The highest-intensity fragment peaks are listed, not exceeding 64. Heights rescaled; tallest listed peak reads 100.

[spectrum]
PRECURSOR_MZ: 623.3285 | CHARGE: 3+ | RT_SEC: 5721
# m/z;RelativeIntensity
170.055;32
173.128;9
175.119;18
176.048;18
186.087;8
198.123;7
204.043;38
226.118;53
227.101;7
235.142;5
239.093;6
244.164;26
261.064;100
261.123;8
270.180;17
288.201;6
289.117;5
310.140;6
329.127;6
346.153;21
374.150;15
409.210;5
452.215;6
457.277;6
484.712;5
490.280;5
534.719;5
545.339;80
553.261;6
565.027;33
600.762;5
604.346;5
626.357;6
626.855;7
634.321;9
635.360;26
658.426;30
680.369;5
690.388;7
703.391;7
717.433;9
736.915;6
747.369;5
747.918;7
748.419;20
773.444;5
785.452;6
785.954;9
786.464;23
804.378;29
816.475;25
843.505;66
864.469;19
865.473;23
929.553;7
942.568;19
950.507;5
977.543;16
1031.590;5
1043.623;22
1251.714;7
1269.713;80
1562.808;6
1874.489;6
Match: (+43.01)-C(+57.02)GLPQPETVGQLGTVLR
Chance of being right: 99%
Mods: carbamylation on the N-terminus and carbamidomethylation on C1 | Calculated mass: 1866.9622 Da | Explained intensity: 60% | Cleavages seen: 11 of 16 | Protein: Myeloperoxidase (MPO, P05164) | Position in protein: 606-622 | Taxon: Homo sapiens | Precursor neutral mass: 1866.964 Da | Stretches of unproven order: P4-Q5, P6-E7, G10-Q11, G13-V15
Labelled peaks:
175.119 → y1
288.201 → y2
545.339 → y5
658.426 → y6
843.505 → y8
942.568 → y9
1043.623 → y10
1269.713 → y12
635.360 → y12²⁺
747.918 → y14²⁺
204.043 → b1
261.064 → b2
374.150 → b3
1251.714 → y12-H2O
626.357 → y12-H2O²⁺
626.855 → y12-NH3²⁺
690.388 → y13-H2O²⁺
176.048 → a1
346.153 → a3
186.087 → internal GQ
198.123 → internal PQ-CO
226.118 → internal PQ
227.101 → internal PE
452.215 → internal PQPE
553.261 → internal PQPET

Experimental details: organism=Homo sapiens. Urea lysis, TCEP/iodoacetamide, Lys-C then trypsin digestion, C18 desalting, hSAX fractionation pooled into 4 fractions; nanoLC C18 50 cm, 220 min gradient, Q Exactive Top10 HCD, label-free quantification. Experimental condition: strain: NB4; material: cells; medium: RPMI-1640; method: label-free nanoLC-MS/MS, Q Exactive, Top10 HCD. Fragmentation method: HCD.